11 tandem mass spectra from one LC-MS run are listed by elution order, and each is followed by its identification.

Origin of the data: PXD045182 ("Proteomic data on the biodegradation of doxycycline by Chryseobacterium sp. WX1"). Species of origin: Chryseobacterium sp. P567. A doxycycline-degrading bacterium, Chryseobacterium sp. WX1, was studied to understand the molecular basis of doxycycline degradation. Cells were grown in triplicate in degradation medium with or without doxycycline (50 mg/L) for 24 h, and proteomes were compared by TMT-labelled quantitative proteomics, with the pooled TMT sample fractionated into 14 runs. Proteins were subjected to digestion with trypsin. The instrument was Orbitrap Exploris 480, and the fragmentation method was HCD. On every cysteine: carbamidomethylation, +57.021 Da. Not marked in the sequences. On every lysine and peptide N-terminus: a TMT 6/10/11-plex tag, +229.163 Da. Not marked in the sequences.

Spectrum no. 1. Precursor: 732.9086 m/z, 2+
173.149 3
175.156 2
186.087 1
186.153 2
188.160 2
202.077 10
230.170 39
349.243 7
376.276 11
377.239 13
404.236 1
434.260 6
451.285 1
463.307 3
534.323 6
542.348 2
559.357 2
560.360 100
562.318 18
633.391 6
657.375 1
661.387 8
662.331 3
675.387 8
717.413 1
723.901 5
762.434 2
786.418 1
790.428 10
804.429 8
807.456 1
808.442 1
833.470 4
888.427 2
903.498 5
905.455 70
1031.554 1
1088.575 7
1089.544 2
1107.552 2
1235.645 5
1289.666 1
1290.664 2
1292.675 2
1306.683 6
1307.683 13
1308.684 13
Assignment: FGQVEDPSK
Probability: 99%
Mods: only the fixed ones
Backbone bonds with an ion: 8 of 8
Residues the ladder does not order: none
Peaks accounted for: 186.087: int GQ, 230.170: cleaved tag, 349.243: a1, 376.276: y1, 377.239: b1, 434.260: b2, 463.307: y2, 534.323: a3, 542.348: y3-H2O, 560.360: y3, 562.318: b3, 633.391: a4, 657.375: y4-H2O, 661.387: b4, 675.387: y4, 723.901: parent-H2O^2, 762.434: a5, 786.418: y5-H2O, 790.428: b5, 804.429: y5, 888.427: b6-NH3, 903.498: y6, 905.455: b6, 1031.554: y7, 1088.575: y8, 1089.544: b8

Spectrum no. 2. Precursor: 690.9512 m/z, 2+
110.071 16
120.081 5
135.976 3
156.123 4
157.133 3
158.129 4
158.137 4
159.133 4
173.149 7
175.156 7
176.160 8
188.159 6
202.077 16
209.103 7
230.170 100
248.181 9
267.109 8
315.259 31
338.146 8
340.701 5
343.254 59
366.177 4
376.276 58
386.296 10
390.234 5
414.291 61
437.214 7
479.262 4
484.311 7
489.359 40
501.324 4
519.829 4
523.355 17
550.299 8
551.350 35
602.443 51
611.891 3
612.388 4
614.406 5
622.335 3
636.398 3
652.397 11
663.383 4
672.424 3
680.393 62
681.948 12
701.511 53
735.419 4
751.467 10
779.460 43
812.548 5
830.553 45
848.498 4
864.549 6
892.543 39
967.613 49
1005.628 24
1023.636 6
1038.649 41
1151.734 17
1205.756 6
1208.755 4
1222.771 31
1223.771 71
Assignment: LAHEVLLK
Probability: 99%
Mods: only the fixed ones
Backbone bonds with an ion: 7 of 7
Residues the ladder does not order: none
Peaks accounted for: 110.071: H immonium, 209.103: int AH, 230.170: cleaved tag, 267.109: int HE, 315.259: a1, 338.146: int AHE, 340.701: b4^2, 343.254: b1, 366.177: int HEV, 376.276: y1, 386.296: a2, 390.234: b5^2, 414.291: b2, 437.214: int AHEV, 479.262: int HEVL, 484.311: y6^2, 489.359: y2, 519.829: y7^2, 523.355: a3, 551.350: b3, 602.443: y3, 652.397: a4, 680.393: b4, 681.948: parent-H2O^2, 701.511: y4, 751.467: a5, 779.460: b5, 812.548: y5-H2O, 830.553: y5, 864.549: a6, 892.543: b6, 967.613: y6, 1005.628: b7, 1038.649: y7

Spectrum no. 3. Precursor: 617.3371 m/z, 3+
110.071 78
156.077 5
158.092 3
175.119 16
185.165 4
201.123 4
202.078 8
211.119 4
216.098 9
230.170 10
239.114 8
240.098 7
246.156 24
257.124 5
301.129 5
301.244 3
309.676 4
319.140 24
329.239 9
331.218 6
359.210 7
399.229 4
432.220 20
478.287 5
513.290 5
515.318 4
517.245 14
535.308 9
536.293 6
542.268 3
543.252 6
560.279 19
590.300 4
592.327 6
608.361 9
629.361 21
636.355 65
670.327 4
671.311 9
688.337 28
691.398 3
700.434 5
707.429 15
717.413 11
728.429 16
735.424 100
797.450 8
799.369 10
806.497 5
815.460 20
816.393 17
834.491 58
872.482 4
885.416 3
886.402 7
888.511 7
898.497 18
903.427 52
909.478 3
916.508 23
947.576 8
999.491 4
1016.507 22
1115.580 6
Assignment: TFGTVVLSQQQGEAR
Probability: 99%
Mods: only the fixed ones
Backbone bonds with an ion: 13 of 14
Residues the ladder does not order: G12-E13
Peaks accounted for: 158.092: y1-NH3, 175.119: y1, 201.123: int TV, 216.098: int SQ, 230.170: cleaved tag, 246.156: y2, 257.124: int QQ, 331.218: b1, 432.220: y4, 478.287: b2, 535.308: b3, 542.268: y5-H2O, 543.252: y5-NH3, 560.279: y5, 608.361: a4, 636.355: b4, 670.327: y6-H2O, 671.311: y6-NH3, 688.337: y6, 707.429: a5, 717.413: b5-H2O, 735.424: b5, 799.369: y7-NH3, 806.497: a6, 816.393: y7, 834.491: b6, 885.416: y8-H2O, 886.402: y8-NH3, 903.427: y8, 947.576: b7, 999.491: y9-NH3, 1016.507: y9, 1115.580: y10

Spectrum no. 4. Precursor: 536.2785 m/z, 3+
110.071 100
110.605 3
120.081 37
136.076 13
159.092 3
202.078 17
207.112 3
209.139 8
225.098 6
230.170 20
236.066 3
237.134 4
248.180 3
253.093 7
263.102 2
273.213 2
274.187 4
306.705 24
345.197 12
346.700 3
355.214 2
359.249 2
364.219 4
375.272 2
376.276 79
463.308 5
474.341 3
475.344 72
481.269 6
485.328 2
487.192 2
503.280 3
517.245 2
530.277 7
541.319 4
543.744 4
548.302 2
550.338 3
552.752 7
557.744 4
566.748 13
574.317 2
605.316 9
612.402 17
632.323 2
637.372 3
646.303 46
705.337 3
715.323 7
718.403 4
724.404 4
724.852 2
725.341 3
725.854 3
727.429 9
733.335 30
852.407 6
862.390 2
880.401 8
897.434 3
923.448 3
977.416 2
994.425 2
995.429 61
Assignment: DWDSFDHVK
Probability: 99%
Mods: only the fixed ones
Backbone bonds with an ion: 7 of 8
Residues the ladder does not order: W2-D3
Peaks accounted for: 110.071: H immonium, 120.081: F immonium, 159.092: W immonium, 209.139: int HV-CO, 225.098: int DH-CO, 230.170: cleaved tag, 237.134: int HV, 253.093: int DH, 263.102: int FD, 306.705: y3^2, 345.197: b1, 355.214: y4-H2O^2, 359.249: y1-NH3, 364.219: y4^2, 376.276: y1, 475.344: y2, 481.269: y6^2, 487.192: int SFDH, 503.280: a2, 530.277: parent-H2O^3, 557.744: b7-H2O^2, 566.748: b7^2, 612.402: y3, 646.303: b3, 705.337: a4, 715.323: b4-H2O, 727.429: y4, 733.335: b4, 852.407: a5, 862.390: b5-H2O, 880.401: b5, 977.416: b6-H2O, 995.429: b6

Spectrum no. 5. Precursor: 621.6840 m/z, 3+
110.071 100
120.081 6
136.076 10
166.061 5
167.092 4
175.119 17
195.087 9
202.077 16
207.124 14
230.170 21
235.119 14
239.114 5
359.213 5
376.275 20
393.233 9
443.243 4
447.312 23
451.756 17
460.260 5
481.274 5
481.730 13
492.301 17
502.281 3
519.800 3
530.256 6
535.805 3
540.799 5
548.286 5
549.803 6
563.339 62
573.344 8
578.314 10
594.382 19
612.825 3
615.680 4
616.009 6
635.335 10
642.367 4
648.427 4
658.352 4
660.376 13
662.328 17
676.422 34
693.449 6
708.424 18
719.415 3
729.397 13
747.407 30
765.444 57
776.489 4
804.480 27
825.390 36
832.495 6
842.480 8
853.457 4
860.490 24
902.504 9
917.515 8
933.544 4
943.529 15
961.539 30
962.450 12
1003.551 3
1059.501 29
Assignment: ETLSSLTHGNFAK
Probability: 99%
Mods: only the fixed ones
Backbone bonds with an ion: 12 of 12
Residues the ladder does not order: none
Peaks accounted for: 110.071: H immonium, 120.081: F immonium, 167.092: int HG-CO, 195.087: int HG, 230.170: cleaved tag, 239.114: int TH, 359.213: b1, 376.275: y1, 443.243: y6-NH3^2, 447.312: y2, 451.756: y6^2, 460.260: b2, 502.281: y7^2, 540.799: b8-H2O^2, 549.803: b8^2, 573.344: b3, 578.314: b9^2, 594.382: y3, 615.680: parent-H2O^3, 616.009: parent-NH3^3, 635.335: b10^2, 642.367: b4-H2O, 660.376: b4, 708.424: y4, 719.415: a5, 729.397: b5-H2O, 747.407: b5, 765.444: y5, 832.495: a6, 842.480: b6-H2O, 860.490: b6, 902.504: y6, 933.544: a7, 943.529: b7-H2O, 961.539: b7, 1003.551: y7

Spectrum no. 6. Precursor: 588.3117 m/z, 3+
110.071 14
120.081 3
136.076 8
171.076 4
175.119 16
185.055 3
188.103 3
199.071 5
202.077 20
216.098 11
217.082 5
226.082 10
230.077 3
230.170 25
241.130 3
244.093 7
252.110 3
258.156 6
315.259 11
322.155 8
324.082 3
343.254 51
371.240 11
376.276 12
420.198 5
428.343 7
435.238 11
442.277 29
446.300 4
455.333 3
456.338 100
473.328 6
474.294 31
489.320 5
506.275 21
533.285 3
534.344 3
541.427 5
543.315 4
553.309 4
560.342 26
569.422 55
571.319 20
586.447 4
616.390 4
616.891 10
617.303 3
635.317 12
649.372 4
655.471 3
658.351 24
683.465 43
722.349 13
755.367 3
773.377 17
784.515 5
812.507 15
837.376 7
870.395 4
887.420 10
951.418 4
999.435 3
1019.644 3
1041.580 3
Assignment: LLINENDSEALM(ox)R
Probability: 99%
Mods: oxidation on M12
Backbone bonds with an ion: 12 of 12
Residues the ladder does not order: none
Peaks accounted for: 175.119: y1, 199.071: int SE-H2O, 216.098: int NE-CO, 217.082: int SE, 226.082: int NE-H2O, 230.077: int ND, 230.170: cleaved tag, 244.093: int NE, 258.156: y2-CH4SO, 315.259: a1, 322.155: y2, 343.254: b1, 371.240: y3-CH4SO, 428.343: a2, 435.238: y3, 442.277: y4-CH4SO, 456.338: b2, 506.275: y4, 541.427: a3, 569.422: b3, 571.319: y5-CH4SO, 617.303: y5-H2O, 635.317: y5, 655.471: a4, 658.351: y6-CH4SO, 683.465: b4, 722.349: y6, 773.377: y7-CH4SO, 784.515: a5, 812.507: b5, 837.376: y7, 887.420: y8-CH4SO, 951.418: y8, 1041.580: b7

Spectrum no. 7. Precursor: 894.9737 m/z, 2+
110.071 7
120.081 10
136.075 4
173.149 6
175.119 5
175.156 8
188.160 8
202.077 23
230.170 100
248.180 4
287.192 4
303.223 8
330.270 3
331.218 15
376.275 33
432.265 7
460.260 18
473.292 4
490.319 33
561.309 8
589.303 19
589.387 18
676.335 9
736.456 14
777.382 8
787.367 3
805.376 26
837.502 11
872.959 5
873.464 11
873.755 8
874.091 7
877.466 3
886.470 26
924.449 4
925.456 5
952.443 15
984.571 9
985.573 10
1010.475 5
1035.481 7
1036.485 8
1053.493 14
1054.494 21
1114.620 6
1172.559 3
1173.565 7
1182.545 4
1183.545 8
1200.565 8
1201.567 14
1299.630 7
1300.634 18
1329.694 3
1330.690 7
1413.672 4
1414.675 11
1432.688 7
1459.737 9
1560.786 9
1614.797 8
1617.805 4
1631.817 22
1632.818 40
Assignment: TEESEFTFVNK
Probability: 99%
Mods: only the fixed ones
Backbone bonds with an ion: 10 of 10
Residues the ladder does not order: none
Peaks accounted for: 120.081: F immonium, 230.170: cleaved tag, 303.223: a1, 331.218: b1, 376.275: y1, 432.265: a2, 460.260: b2, 473.292: y2-NH3, 490.319: y2, 561.309: a3, 589.303: b3, 589.387: y3, 676.335: b4, 736.456: y4, 777.382: a5, 787.367: b5-H2O, 805.376: b5, 837.502: y5, 886.470: parent-NH3^2, 924.449: a6, 925.456: a6 13C, 952.443: b6, 984.571: y6, 985.573: y6 13C, 1035.481: b7-H2O, 1036.485: b7-H2O 13C, 1053.493: b7, 1172.559: a8, 1182.545: b8-H2O, 1200.565: b8, 1299.630: b9, 1329.694: y9, 1413.672: b10

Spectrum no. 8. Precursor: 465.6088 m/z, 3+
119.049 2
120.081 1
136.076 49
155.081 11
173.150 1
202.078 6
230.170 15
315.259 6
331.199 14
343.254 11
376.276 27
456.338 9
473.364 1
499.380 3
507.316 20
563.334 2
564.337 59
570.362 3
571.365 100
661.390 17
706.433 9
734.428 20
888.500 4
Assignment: ILDYPGMK
Probability: 99%
Mods: only the fixed ones
Backbone bonds with an ion: 7 of 7
Residues the ladder does not order: none
Peaks accounted for: 136.076: Y immonium, 155.081: int PG, 230.170: cleaved tag, 315.259: a1, 331.199: y4^2, 343.254: b1, 376.276: y1, 456.338: b2, 507.316: y2, 564.337: y3, 571.365: b3, 661.390: y4, 706.433: a4, 734.428: b4, 888.500: b6

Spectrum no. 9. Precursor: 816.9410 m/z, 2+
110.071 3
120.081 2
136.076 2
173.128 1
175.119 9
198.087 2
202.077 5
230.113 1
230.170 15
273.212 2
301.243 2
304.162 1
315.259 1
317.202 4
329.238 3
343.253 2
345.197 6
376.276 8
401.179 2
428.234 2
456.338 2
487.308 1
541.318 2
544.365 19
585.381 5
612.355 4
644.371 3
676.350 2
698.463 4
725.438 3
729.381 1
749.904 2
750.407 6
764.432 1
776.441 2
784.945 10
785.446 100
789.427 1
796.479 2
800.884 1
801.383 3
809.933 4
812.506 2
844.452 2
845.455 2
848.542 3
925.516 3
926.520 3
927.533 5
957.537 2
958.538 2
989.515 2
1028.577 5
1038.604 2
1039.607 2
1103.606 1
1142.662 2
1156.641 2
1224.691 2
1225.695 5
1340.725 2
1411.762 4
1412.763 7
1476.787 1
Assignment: DM(ox)LAIAELINER
Probability: 90%
Mods: oxidation on M2
Backbone bonds with an ion: 7 of 11
Residues the ladder does not order: M2-L3, A6-E7, L8-N10
Peaks accounted for: 175.119: y1, 230.170: cleaved tag, 304.162: y2, 317.202: a1, 345.197: b1, 401.179: y3-NH3, 428.234: b2-CH4SO, 541.318: b3-CH4SO, 612.355: b4-CH4SO, 644.371: y5, 676.350: b4, 725.438: b5-CH4SO, 784.945: parent-CH4SO^2, 796.479: b6-CH4SO, 844.452: y7, 925.516: b7-CH4SO, 926.520: b7-CH4SO 13C, 957.537: y8, 958.538: y8 13C, 989.515: b7, 1028.577: y9, 1038.604: b8-CH4SO, 1224.691: y11-CH4SO

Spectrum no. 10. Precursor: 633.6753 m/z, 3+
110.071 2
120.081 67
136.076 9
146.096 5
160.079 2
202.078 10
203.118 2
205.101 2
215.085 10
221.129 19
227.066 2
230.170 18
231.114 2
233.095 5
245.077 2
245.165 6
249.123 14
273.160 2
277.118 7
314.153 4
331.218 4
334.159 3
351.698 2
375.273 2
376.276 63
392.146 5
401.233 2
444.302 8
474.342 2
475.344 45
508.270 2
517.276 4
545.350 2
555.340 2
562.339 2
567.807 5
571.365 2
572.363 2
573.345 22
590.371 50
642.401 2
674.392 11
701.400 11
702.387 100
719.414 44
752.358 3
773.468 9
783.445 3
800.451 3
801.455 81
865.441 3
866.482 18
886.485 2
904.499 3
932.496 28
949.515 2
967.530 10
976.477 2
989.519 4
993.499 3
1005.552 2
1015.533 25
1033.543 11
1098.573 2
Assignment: TLEEVMTFEDVK
Probability: 99%
Mods: only the fixed ones
Backbone bonds with an ion: 11 of 11
Residues the ladder does not order: none
Peaks accounted for: 120.081: F immonium, 205.101: int MT-CO, 215.085: int MT-H2O, 221.129: int TF-CO, 227.066: int ED-H2O, 230.170: cleaved tag, 231.114: int TF-H2O, 233.095: int MT, 245.077: int ED, 249.123: int TF, 277.118: int FE, 331.218: b1, 351.698: y4-NH3^2, 376.276: y1, 392.146: int FED, 444.302: b2, 475.344: y2, 545.350: a3, 572.363: y3-H2O, 573.345: b3, 590.371: y3, 674.392: a4, 701.400: y4-H2O, 702.387: b4, 719.414: y4, 783.445: b5-H2O, 801.455: b5, 866.482: y5, 904.499: a6, 932.496: b6, 949.515: y6-H2O, 967.530: y6, 1005.552: a7, 1015.533: b7-H2O, 1033.543: b7, 1098.573: y7

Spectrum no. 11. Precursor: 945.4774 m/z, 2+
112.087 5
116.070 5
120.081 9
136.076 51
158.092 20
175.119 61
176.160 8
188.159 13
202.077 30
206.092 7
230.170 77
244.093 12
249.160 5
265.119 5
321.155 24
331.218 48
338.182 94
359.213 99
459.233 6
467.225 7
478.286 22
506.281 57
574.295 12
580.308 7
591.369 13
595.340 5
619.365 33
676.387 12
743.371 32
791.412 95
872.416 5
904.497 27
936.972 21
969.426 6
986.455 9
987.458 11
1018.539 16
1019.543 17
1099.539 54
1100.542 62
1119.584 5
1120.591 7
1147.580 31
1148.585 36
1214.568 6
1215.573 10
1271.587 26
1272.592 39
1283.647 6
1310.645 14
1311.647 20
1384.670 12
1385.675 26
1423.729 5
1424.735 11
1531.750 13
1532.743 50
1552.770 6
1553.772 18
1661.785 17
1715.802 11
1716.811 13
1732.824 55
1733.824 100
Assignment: EFLGDINEYLEYR
Probability: 99%
Mods: only the fixed ones
Backbone bonds with an ion: 12 of 12
Residues the ladder does not order: none
Peaks accounted for: 112.087: R-NH3 immonium, 120.081: F immonium, 136.076: Y immonium, 158.092: y1-NH3, 175.119: y1, 230.170: cleaved tag, 244.093: int NE, 321.155: y2-NH3, 331.218: a1, 338.182: y2, 359.213: b1, 467.225: y3, 478.286: a2, 506.281: b2, 580.308: y4, 591.369: a3, 619.365: b3, 676.387: b4, 743.371: y5, 791.412: b5, 872.416: y6, 904.497: b6, 936.972: parent-NH3^2, 969.426: y7-NH3, 986.455: y7, 987.458: y7 13C, 1018.539: b7, 1019.543: b7 13C, 1099.539: y8, 1100.542: y8 13C, 1119.584: a8, 1120.591: a8 13C, 1147.580: b8, 1148.585: b8 13C, 1214.568: y9, 1271.587: y10, 1272.592: y10 13C, 1310.645: b9, 1311.647: b9 13C, 1384.670: y11, 1423.729: b10, 1531.750: y12, 1552.770: b11